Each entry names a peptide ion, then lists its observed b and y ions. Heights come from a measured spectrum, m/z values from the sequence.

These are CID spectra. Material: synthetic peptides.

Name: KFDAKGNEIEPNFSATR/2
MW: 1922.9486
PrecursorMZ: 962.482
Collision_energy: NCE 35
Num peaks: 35
347.20 2 y3
391.20 9 b3
434.24 8 y4
462.23 5 b4
517.77 1 y9^2
566.79 1 b10^2
581.30 3 y5
582.29 2 y10^2
590.33 21 b5
615.31 2 b11^2
647.35 2 b6
672.33 1 b12^2
695.35 3 y6
731.87 3 y13^2
761.39 5 b7
767.39 23 y14^2
792.40 100 y7
824.90 20 y15^2
875.43 3 b16^2
890.44 20 b8
898.43 46 y16^2
921.44 46 y8
1003.52 22 b9
1034.53 29 y9
1132.56 45 b10
1163.57 16 y10
1277.61 14 y11
1334.63 65 y12
1343.66 2 b12
1462.73 11 y13
1490.73 3 b13
1533.77 15 y14
1577.76 1 b14
1648.79 3 y15
1749.84 3 b16

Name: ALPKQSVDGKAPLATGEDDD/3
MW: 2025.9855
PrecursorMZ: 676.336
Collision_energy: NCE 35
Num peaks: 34
249.07 3 y2
364.10 6 y3
493.14 4 y4
512.79 18 b10^2
538.33 2 b5
548.31 26 b11^2
550.16 27 y5
566.26 10 y11^2
594.77 6 y12^2
596.84 20 b12^2
625.37 2 b6
651.21 31 y6
652.29 17 y13^2
653.38 33 b13^2
688.90 43 b14^2
722.25 25 y7
724.44 7 b7
739.42 84 b15^2
745.34 1 y15^2
767.93 10 b16^2
809.37 1 y16^2
832.45 59 b17^2
835.33 2 y8
839.46 8 b8
873.41 1 y17^2
889.97 39 b18^2
896.48 2 b9
921.94 100 y18^2
932.38 17 y9
947.48 26 b19^2
1003.42 13 y10
1188.54 2 y12
1192.67 2 b12
1303.56 2 y13

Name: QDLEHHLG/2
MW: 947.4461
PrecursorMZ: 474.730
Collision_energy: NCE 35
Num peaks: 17
189.12 43 y2
244.09 22 b2
296.65 4 y5^2
312.14 12 b5^2
326.18 31 y3
353.19 35 y6^2
357.18 34 b3
380.67 44 b6^2
410.70 19 y7^2
437.21 100 b7^2
463.24 47 y4
486.22 10 b4
592.28 32 y5
623.28 10 b5
705.37 49 y6
760.34 29 b6
820.39 3 y7

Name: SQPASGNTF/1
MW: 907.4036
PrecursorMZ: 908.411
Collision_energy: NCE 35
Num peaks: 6
471.22 2 b5
525.23 5 y5
528.24 2 b6
642.28 7 b7
693.32 100 y7
743.33 11 b8

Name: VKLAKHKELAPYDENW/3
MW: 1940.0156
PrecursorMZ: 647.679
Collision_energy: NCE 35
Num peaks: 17
205.10 3 y1
228.17 2 b2
319.14 2 y2
524.34 5 b9^2
540.39 1 b5
559.86 15 b10^2
608.38 1 b11^2
632.80 29 y10^2
689.91 5 b12^2
701.33 1 y11^2
747.43 20 b13^2
800.89 3 y13^2
811.95 25 b14^2
823.33 6 y6
857.43 22 y14^2
868.97 100 b15^2
894.36 1 y7

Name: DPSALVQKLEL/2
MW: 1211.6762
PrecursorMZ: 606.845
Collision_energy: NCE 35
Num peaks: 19
261.14 4 y2
300.12 1 b3
371.16 5 b4
420.23 5 b8^2
476.78 8 b9^2
484.24 17 b5
500.81 1 y9^2
502.32 6 y4
541.30 100 b10^2
549.33 3 y10^2
583.31 14 b6
630.38 8 y5
711.37 11 b7
729.45 14 y6
839.46 7 b8
842.53 10 y7
913.57 2 y8
952.55 28 b9
1081.59 10 b10

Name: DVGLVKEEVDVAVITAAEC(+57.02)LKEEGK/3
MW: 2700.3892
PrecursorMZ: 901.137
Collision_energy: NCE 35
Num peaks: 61
272.12 7 b3
333.18 4 y3
371.21 1 b7^2
385.21 14 b4
432.22 1 y7^2
462.22 14 y4
484.28 13 b5
485.27 3 b9^2
496.74 2 y8^2
532.26 4 y9^2
542.78 6 b10^2
567.78 4 y10^2
590.31 13 y5
592.31 27 b11^2
612.37 3 b6
618.30 11 y11^2
627.83 43 b12^2
674.84 12 y12^2
677.37 20 b13^2
703.40 7 y6
724.38 8 y13^2
733.91 5 b14^2
741.41 9 b7
759.90 4 y14^2
784.43 11 b15^2
809.43 8 y15^2
819.95 3 b16^2
855.47 5 b17^2
863.43 100 y7
866.94 4 y16^2
870.46 19 b8
916.48 7 y17^2
919.99 1 b18^2
969.53 13 b9
981.00 5 y18^2
992.47 28 y8
1045.52 58 y19^2
1056.55 2 b20^2
1063.51 49 y9
1084.55 29 b10
1109.57 72 y20^2
1134.55 32 y10
1159.10 46 y21^2
1183.62 12 b11
1185.12 15 b22^2
1215.64 2 y22^2
1235.59 53 y11
1244.15 10 y23^2
1249.64 12 b23^2
1254.66 25 b12
1278.15 3 b24^2
1348.68 22 y12
1353.73 20 b13
1447.75 5 y13
1466.81 7 b14
1518.78 3 y14
1567.86 2 b15
1617.85 1 y15
1638.89 2 b16
1709.93 2 b17
1838.97 1 b18

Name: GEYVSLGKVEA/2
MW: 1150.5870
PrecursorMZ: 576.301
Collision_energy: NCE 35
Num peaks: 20
219.10 7 y2
318.17 6 y3
350.13 12 b3
417.72 1 b8^2
446.26 7 y4
449.20 18 b4
467.26 4 b9^2
483.27 5 y9^2
503.28 41 y5
531.78 100 b10^2
536.24 6 b5
616.37 10 y6
649.32 22 b6
703.40 32 y7
706.34 4 b7
802.47 6 y8
834.44 10 b8
933.50 38 b9
965.53 4 y9
1062.55 7 b10

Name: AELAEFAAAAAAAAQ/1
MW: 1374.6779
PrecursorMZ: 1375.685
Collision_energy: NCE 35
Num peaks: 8
732.36 2 b7
803.39 5 b8
874.43 18 b9
945.47 31 b10
1016.50 55 b11
1087.54 81 b12
1158.58 100 b13
1229.62 87 b14

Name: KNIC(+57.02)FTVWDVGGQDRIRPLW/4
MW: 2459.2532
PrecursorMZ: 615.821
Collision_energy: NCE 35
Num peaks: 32
205.10 2 y1
356.23 2 b3
382.69 5 b6^2
432.23 6 b7^2
432.91 3 y11^3
471.25 2 y12^3
516.26 7 b4
525.27 10 b8^2
533.28 88 y13^3
542.31 3 y8^2
566.30 10 y14^3
571.34 14 y4
582.78 10 b9^2
592.95 2 b15^3
599.33 41 y10^2
599.98 38 y15^3
632.31 12 b10^2
648.86 37 y11^2
660.82 5 b11^2
663.33 4 b5
682.68 2 b17^3
702.35 2 y17^3
706.38 60 y12^2
715.03 2 b18^3
753.36 5 b13^2
764.38 9 b6
778.06 2 y19^3
799.42 100 y13^2
848.95 10 y14^2
863.44 32 b7
899.47 2 y15^2
1164.55 1 b9

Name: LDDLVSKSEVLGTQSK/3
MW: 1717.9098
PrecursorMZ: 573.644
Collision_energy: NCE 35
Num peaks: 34
229.12 5 b2
234.14 1 y2
317.18 10 y6^2
344.15 8 b3
362.20 2 y3
366.72 6 y7^2
386.22 1 b7^2
429.73 6 b8^2
457.23 7 b4
463.25 10 y4
474.75 2 y9^2
494.25 10 b9^2
520.27 100 y5
538.80 6 y10^2
543.79 28 b10^2
556.30 15 b5
582.32 18 y11^2
600.33 54 b11^2
628.84 7 b12^2
631.85 33 y12^2
633.36 35 y6
643.33 2 b6
679.36 4 b13^2
688.39 8 y13^2
732.43 7 y7
743.39 5 b14^2
745.91 42 y14^2
771.42 4 b7
786.91 2 b15^2
803.42 9 y15^2
858.46 3 b8
948.50 2 y9
987.50 8 b9
1086.57 17 b10

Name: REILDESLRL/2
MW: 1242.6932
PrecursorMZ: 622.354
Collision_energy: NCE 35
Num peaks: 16
286.15 8 b2
399.24 8 b3
401.29 4 y3
422.21 27 b7^2
488.32 88 y4
512.32 23 b4
556.81 100 b9^2
617.36 77 y5
627.35 85 b5
732.39 12 y6
756.39 35 b6
843.42 12 b7
845.47 8 y7
956.50 19 b8
958.56 12 y8
1087.60 15 y9

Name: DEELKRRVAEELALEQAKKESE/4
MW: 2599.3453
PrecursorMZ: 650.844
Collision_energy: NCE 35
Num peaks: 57
235.09 5 y2
245.08 3 b2
257.80 2 b6^3
310.67 2 y5^2
346.18 4 y6^2
354.52 1 y9^3
374.12 2 b3
378.20 2 y10^3
386.20 1 b6^2
410.21 7 y7^2
452.57 3 b11^3
464.25 4 b7^2
474.74 6 y8^2
487.20 1 b4
490.26 2 b12^3
492.23 10 y4
501.92 2 y13^3
513.79 6 b8^2
525.60 3 y14^3
531.28 6 y9^2
549.31 5 b9^2
551.64 6 b14^3
566.80 3 y10^2
594.65 5 b15^3
610.66 3 y16^3
613.83 14 b10^2
615.30 7 b5
620.33 19 y5
623.34 18 y11^2
637.34 14 b16^3
662.69 2 y17^3
678.35 15 b11^2
687.86 3 y12^2
691.36 20 y6
703.71 4 b18^3
705.39 6 y18^3
734.89 18 b12^2
743.09 4 y19^3
746.41 16 b19^3
752.38 4 y13^2
770.41 100 b13^2
771.40 27 b6
787.90 3 y14^2
789.43 32 b20^3
818.44 19 b21^3
819.42 33 y7
826.95 72 b14^2
829.11 4 y21^3
837.43 7 y15^2
891.47 64 b15^2
915.48 3 y16^2
948.46 8 y8
955.50 14 b16^2
991.02 12 b17^2
1055.07 7 b18^2
1057.58 1 y18^2
1061.55 1 y9